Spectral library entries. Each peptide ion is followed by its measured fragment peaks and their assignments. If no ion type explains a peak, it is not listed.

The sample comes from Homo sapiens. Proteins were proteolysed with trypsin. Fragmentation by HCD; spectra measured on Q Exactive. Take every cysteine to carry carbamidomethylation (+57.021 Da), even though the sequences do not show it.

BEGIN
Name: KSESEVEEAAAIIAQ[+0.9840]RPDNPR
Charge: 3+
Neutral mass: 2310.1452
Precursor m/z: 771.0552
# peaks
1244.5862,3% <b12>
1131.5077,3% <b11>
1092.0306,34% <y20++>
1083.0288,3% <y20-H2O++>
1048.5144,16% <y19++>
1040.0063,3% <y19-NH3++>
1020.4954,44% <b19++>
1011.4907,4% <b19-H2O++>
983.9920,18% <y18++>
963.4752,11% <b18++>
954.4695,2% <y8>
940.4751,7% <y17++>
937.4543,3% <y8-NH3>
875.9541,18% <y16++>
826.4213,20% <y15++>
789.3645,3% <b7>
765.3816,27% <p-NH3+++>
765.0497,12% <p-H2O+++>
762.4043,9% <y14++ M+1>
761.8997,8% <y14++>
697.3785,6% <y13++>
662.3642,3% <y12++ M+1>
661.8605,3% <y12++>
660.3171,7% <b6>
598.2927,3% <y5>
561.2494,5% <b5>
543.2417,2% <b5-H2O>
386.2129,25% <y3>
377.7001,4% <y6++>
345.1761,6% <b3>
327.1648,3% <b3-H2O>
272.1706,100% <y2>
255.1446,2% <y2-NH3>
217.0811,3% <internal SE>
216.1333,7% <b2>
198.1230,3% <b2-H2O>
175.1185,8% <y1>
102.0548,3% <imm. E>
101.1074,4% <a1>
END
Estimated confidence: probable, 95%

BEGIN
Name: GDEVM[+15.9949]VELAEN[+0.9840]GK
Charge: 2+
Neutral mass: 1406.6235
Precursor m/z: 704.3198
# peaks
1007.4650,69% <y9>
943.4618,44% <y9-CH4SO>
860.4307,81% <y8>
761.3649,83% <y7>
743.3533,14% <y7-H2O>
672.3198,25% <p-CH4SO++>
632.3190,39% <y6>
583.2703,16% <b6-CH4SO>
548.1991,19% <b5>
519.2350,47% <y5>
501.2286,16% <y5-H2O>
448.2022,30% <y4>
430.1909,16% <y4-H2O>
401.1645,15% <b4>
376.1524,15% <internal EVM[+15.9949]>
358.1411,24% <internal EVM[+15.9949]-H2O>
319.1594,25% <y3>
302.0959,92% <b3>
204.1337,30% <y2>
173.0552,62% <b2>
147.1119,50% <y1>
145.0603,20% <a2>
130.0857,19% <y1-NH3>
129.1020,100% <y1-H2O>
102.0548,48% <imm. E>
END
Estimated confidence: confident, 99%

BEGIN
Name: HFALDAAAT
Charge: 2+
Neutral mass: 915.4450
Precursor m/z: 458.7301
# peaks
726.3511,37% <b7>
698.3586,13% <a7>
655.3178,46% <b6>
584.2802,23% <b5>
469.2547,6% <b4>
449.7218,14% <p-H2O++>
315.1659,6% <y4-H2O>
285.1331,27% <b2>
257.1389,16% <a2>
244.1283,12% <y3-H2O>
229.1178,8% <internal LD>
201.1227,34% <internal LD-CO>
191.1023,21% <y2>
185.1282,6% <internal AL>
173.0915,57% <y2-H2O>
157.1331,8% <internal AL-CO>
143.0806,7% <internal AA>
120.0804,60% <imm. F>
120.0655,57% <y1>
110.0712,100% <imm. H>
102.0550,30% <y1-H2O>
END
Estimated confidence: confident, 99%

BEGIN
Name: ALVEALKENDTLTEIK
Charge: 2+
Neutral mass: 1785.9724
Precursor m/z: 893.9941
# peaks
1375.7144,27% <y12 M+1>
1374.7188,26% <y12>
1303.7032,28% <y11>
1190.6202,68% <y10>
1083.5544,18% <b10>
1062.5256,77% <y9>
1044.4993,24% <y9-H2O>
933.4693,43% <y8>
885.4744,23% <p-NH3++>
801.9227,48% <y14++>
752.3839,38% <y13++>
704.4189,36% <y6>
597.3554,21% <b6>
490.2832,27% <y4>
484.2772,70% <b5>
456.2769,24% <a5>
413.2359,26% <b4>
389.2380,23% <y3>
300.1541,26% <internal VEA>
284.1957,58% <b3>
260.1967,61% <y2>
242.1850,20% <y2-H2O>
185.1274,63% <b2>
157.1329,39% <a2>
147.1123,68% <y1>
130.0859,34% <y1-NH3>
129.1019,100% <y1-H2O>
102.0549,33% <imm. E>
END
Estimated confidence: confident, 99%